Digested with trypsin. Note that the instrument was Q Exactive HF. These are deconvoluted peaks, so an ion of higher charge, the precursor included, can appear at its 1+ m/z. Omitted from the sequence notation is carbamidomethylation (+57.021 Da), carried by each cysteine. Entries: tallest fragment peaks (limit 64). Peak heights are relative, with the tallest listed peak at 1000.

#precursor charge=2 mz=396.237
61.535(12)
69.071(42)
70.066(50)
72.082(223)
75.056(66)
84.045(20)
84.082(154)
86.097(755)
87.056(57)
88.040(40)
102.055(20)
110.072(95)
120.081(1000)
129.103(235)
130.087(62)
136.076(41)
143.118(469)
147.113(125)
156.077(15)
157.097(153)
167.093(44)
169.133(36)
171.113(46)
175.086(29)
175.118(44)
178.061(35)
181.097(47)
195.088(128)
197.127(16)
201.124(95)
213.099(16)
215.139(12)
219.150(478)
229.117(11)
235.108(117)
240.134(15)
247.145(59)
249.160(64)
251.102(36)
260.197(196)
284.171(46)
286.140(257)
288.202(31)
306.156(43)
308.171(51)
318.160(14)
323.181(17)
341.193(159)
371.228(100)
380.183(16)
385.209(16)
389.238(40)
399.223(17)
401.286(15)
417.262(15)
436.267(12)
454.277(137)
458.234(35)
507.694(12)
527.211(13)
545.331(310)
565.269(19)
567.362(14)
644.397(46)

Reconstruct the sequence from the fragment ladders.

The neutral mass is 790.459 Da for the 2+ precursor at m/z 396.237.

y series | from C-terminus | start H2O + H+ (19.018):
y1 147.113: +128.095 = K
y2 260.197: +113.084 = L/I
y3 389.238: +129.041 = E
y? 545.331: +156.093 = possibly R, or G + V (order not shown)
y? 644.397: +99.066 = V
Remaining mass between the last y ion and MH+: 147.07 = F

So far the sequence reads FV<gap 156.093>ELK, with masses in place of the unread parts. L is written for L/I.

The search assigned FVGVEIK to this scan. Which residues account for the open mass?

GV weighs 156.090, for the gap of 156.093.
The whole peptide comes to 790.459 Da, against 790.459 measured.

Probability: 0.95
Ion assignments: 72.082 immonium V, 84.045 immonium E-18, 84.082 immonium K-17, 86.097 immonium L/I, 102.055 immonium E, 120.081 immonium F, 129.103 y1-18, 130.087 y1-17, 147.113 y1, 157.097 int(VG), 201.124 int(VE-28), 219.150 a2, 229.117 int(VE), 247.145 b2, 260.197 y2, 286.140 int(GVE), 371.228 y3-18, 385.209 int(VGVE), 389.238 y3, 399.223 int(GVEI), 545.331 y5, 644.397 y6